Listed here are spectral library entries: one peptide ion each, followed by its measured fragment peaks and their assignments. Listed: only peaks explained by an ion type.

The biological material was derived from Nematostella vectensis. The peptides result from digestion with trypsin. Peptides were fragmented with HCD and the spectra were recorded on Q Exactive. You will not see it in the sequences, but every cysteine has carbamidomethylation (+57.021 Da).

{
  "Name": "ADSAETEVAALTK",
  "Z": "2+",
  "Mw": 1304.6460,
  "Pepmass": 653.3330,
  "peakList": [[102.055, 275, "immonium E"], [129.102, 694, "y1-H2O"], [130.087, 181, "y1-NH3"], [147.113, 371, "y1"], [159.077, 695, "a2"], [187.071, 674, "b2"], [197.129, 125, "LT-H2O internal"], [201.088, 188, "AE internal"], [215.139, 443, "LT internal"], [230.149, 172, "y2-H2O"], [248.160, 793, "y2"], [256.092, 865, "b3-H2O"], [274.103, 588, "b3"], [288.119, 177, "SAE internal"], [327.129, 385, "b4-H2O"], [361.244, 435, "y3"], [432.282, 341, "y4"], [503.319, 434, "y5"], [551.292, 174, "y11-H2O++"], [602.388, 324, "y6"], [731.433, 390, "y7"], [832.476, 999, "y8"], [943.507, 237, "y9-H2O"], [961.523, 619, "y9"], [1032.564, 208, "y10"], [1119.598, 162, "y11"]]
}
Confidence in the match: near certain, 99%

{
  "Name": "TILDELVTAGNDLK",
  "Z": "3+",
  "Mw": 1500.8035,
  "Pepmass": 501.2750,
  "peakList": [[129.103, 82, "y1-H2O"], [145.097, 181, "TA-CO internal"], [147.113, 175, "y1"], [173.092, 67, "TA internal"], [183.113, 65, "VT-H2O internal"], [187.144, 999, "a2"], [201.124, 84, "VT internal"], [215.139, 280, "b2"], [229.118, 77, "LD internal"], [245.077, 87, "DE internal"], [260.197, 335, "y2"], [287.098, 67, "GND internal"], [358.163, 313, "LDE internal"], [425.239, 55, "b4-H2O"], [546.288, 570, "y5"], [554.278, 239, "b5-H2O"], [572.294, 169, "b5"], [617.326, 383, "y6"], [667.365, 166, "b6-H2O"], [718.371, 702, "y7"], [817.445, 83, "y8"]]
}
Confidence in the match: near certain, 99%